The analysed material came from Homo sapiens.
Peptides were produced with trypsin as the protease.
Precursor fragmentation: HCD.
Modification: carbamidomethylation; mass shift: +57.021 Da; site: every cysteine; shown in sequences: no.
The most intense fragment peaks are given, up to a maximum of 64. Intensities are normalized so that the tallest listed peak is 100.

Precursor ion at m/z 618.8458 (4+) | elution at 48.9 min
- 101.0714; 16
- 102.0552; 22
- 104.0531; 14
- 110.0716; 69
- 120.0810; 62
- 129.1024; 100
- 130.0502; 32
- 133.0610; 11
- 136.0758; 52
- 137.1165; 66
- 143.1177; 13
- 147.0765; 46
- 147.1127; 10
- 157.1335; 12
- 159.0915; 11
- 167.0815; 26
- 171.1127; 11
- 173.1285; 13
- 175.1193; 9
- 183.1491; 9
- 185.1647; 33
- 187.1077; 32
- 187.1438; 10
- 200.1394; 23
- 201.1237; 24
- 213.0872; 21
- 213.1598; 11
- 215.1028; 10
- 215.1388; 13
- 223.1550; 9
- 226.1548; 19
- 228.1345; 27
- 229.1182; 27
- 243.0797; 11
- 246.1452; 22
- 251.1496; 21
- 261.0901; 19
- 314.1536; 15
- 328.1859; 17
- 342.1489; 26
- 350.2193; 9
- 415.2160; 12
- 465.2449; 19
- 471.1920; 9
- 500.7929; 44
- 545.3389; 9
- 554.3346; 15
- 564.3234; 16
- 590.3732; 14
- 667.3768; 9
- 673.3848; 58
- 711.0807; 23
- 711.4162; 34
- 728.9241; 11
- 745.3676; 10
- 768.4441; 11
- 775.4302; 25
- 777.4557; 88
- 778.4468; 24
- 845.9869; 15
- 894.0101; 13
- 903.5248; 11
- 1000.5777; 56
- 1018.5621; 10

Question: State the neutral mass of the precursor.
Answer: Take the m/z, subtract 1.00728, multiply what remains by 4, and you get 2471.354 Da.

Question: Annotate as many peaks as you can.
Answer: 101.0714 [Imm-Q]; 102.0552 [Imm-E]; 104.0531 [Imm-M]; 110.0716 [Imm-H]; 129.1024 [y1-H2O+]; 147.1127 [y1+]; 243.0797 [b2+]; 314.1536 [a3+]; 328.1859 [int VID]; 342.1489 [b3+]; 350.2193 [int VLH]; 465.2449 [int DVLH]; 500.7929 [y8++]; 545.3389 [y4+]; 564.3234 [y15+++]; 673.3848 [y18+++]; 711.0807 [y19+++]; 711.4162 [y19+++ isotope]; 728.9241 [y13++]; 768.4441 [y14-H2O++]; 775.4302 [y6+]; 777.4557 [y14++]; 845.9869 [y15++]; 894.0101 [y16-NH3++]; 903.5248 [y7+]; 1000.5777 [y8+]

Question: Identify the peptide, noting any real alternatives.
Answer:
  (-17.03)-QMVIDVLHPGKATVPKTEIREK: 0.99

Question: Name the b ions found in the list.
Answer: b2 and b3.

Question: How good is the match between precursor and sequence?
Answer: Calculated m/z 618.8465 implies an error of -1.2 ppm.

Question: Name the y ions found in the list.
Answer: y1, y4, y6, y7, y8, y13, y14, y15, y18 and y19.